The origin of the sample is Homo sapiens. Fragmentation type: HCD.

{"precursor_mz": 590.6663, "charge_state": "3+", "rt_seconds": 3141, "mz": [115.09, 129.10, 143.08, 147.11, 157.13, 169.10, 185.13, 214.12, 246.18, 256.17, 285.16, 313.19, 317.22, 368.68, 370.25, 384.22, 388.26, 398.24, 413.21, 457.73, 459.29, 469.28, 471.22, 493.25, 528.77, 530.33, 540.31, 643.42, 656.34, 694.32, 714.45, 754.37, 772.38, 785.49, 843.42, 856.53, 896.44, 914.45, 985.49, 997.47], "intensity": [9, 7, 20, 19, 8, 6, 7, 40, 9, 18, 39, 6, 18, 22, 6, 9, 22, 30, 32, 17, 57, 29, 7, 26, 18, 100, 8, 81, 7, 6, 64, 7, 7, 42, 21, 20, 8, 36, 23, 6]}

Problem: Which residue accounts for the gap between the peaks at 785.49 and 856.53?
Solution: The two peaks differ by 71.04; this matches alanine (A), residue mass 71.04.

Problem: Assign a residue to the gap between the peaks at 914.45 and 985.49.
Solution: The peaks are 71.04 apart, matching alanine (A) with residue mass 71.04.

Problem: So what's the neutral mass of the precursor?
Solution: 1768.977 Da; that is (m/z − 1.00728) times 3.

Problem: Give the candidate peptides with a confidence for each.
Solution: IGEGNLSTAAAAALAAAAVK (prob. 99%)

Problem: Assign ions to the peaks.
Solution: 147.11: y1, 246.18: y2, 317.22: y3, 388.26: y4, 459.29: y5, 530.33: y6, 643.42: y7, 714.45: y8, 785.49: y9, 856.53: y10, 471.22: b5, 772.38: b8, 843.42: b9, 914.45: b10, 985.49: b11, 129.10: y1-H2O, 370.25: y4-H2O, 754.37: b8-H2O, 896.44: b10-H2O, 115.09: AA-CO internal, 143.08: AA internal, 157.13: AL-CO internal, 185.13: AL internal, 214.12: AAA internal, 256.17: AAL internal, 285.16: GNL internal, 313.19: AAAV internal